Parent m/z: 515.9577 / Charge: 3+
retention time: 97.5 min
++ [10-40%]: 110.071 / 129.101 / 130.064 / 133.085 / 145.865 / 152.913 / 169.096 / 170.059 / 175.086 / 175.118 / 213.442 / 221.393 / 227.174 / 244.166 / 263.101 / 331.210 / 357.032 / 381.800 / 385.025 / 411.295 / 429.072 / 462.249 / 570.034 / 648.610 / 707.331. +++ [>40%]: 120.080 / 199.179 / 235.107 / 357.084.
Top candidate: LILIAPAFNMMGVR
Estimated confidence: very likely
Mods: none | Molecular formula: C71H120N18O16S2 | Share of listed intensity explained: 42% | Cleavages seen: 5 of 13 | Taxon: Nitrospira moscoviensis | Order taken from the database: L3-F8, N9-M10, G12-V13
Peak assignments: [(120.080, "imm. F"), (175.118, "y1"), (199.179, "a2"), (227.174, "b2"), (331.210, "y3"), (411.295, "internal-ILIA"), (462.249, "y4"), (707.331, "y6")]

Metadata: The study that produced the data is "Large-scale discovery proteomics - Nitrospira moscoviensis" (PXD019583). Species of origin: Nitrospira moscoviensis. Experimental condition: run type: fraction series; strain: M-1; genome: NZ_CP011801.1; material: cells; medium: NOB mineral salts medium with nitrite; setting: membrane bioreactor, steady state; extract: soluble protein fraction, high pH reversed-phase fractionated; fraction: high pH fraction 8. Digestion: trypsin. The mass spectrometer used for acquisition was Q Exactive.